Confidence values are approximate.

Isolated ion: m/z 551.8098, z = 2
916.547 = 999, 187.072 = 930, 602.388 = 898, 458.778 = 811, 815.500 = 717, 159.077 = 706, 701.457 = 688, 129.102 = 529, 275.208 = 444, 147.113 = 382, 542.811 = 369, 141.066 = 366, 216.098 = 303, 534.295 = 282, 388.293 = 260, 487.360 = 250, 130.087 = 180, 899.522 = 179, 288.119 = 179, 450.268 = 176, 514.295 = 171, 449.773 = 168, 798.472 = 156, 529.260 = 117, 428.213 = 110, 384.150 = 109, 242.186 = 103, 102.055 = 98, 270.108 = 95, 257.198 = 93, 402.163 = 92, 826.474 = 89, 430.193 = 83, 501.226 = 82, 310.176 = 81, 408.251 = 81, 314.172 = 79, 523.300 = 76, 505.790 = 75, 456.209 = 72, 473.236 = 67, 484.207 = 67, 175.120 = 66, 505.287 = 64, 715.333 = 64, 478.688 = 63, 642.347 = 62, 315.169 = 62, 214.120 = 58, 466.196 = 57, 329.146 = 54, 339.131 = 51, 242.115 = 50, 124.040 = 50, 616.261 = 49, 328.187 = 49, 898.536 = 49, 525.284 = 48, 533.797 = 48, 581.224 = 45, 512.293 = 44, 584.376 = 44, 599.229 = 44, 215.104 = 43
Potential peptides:
* GETNVDVIKK | 50%
* GETNVDVLKK | 50%
Ions assigned for the first candidate:
916.547 = 999 (y8), 187.072 = 930 (b2), 602.388 = 898 (y5), 458.778 = 811 (y8++), 815.500 = 717 (y7), 159.077 = 706 (a2), 701.457 = 688 (y6), 129.102 = 529 (y1-H2O), 275.208 = 444 (y2), 147.113 = 382 (y1), 542.811 = 369 (p-H2O++), 141.066 = 366 (none), 216.098 = 303 (int. TN), 534.295 = 282 (none), 388.293 = 260 (y3), 487.360 = 250 (y4), 130.087 = 180 (y1-NH3), 899.522 = 179 (y8-NH3), 288.119 = 179 (b3), 450.268 = 176 (y8-NH3++), 514.295 = 171 (y9-H2O++), 449.773 = 168 (y8-H2O++), 798.472 = 156 (y7-NH3), 529.260 = 117 (none), 428.213 = 110 (int. NVDV), 384.150 = 109 (b4-H2O), 242.186 = 103 (int. IK), 102.055 = 98 (imm. E), 270.108 = 95 (b3-H2O), 257.198 = 93 (y2-H2O), 402.163 = 92 (b4), 826.474 = 89 (none), 430.193 = 83 (int. TNVD), 501.226 = 82 (b5), 310.176 = 81 (none), 408.251 = 81 (y7++), 314.172 = 79 (int. VDV), 523.300 = 76 (y9++), 505.790 = 75 (none), 456.209 = 72 (none), 473.236 = 67 (a5), 484.207 = 67 (b5-NH3), 175.120 = 66 (none), 505.287 = 64 (none), 715.333 = 64 (b7), 478.688 = 63 (none), 642.347 = 62 (none), 315.169 = 62 (int. TNV), 214.120 = 58 (int. NV), 466.196 = 57 (none), 329.146 = 54 (int. NVD), 339.131 = 51 (none), 242.115 = 50 (none), 124.040 = 50 (none), 616.261 = 49 (b6), 328.187 = 49 (int. DVI), 898.536 = 49 (y8-H2O), 525.284 = 48 (none), 533.797 = 48 (none), 581.224 = 45 (none), 512.293 = 44 (none), 584.376 = 44 (y5-H2O), 599.229 = 44 (b6-NH3), 215.104 = 43 (int. VD)

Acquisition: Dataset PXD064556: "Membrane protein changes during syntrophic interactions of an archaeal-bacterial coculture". Organisms in this study: Nitratidesulfovibrio vulgaris str. Hildenborough and Methanococcus maripaludis S2. Conditions of this sample: treatment: monoculture; material: whole cells; medium: CCMA medium, anaerobic, 37 °C; time: stationary phase. Proteolysis: trypsin. Acquired on Orbitrap Exploris 480 with HCD.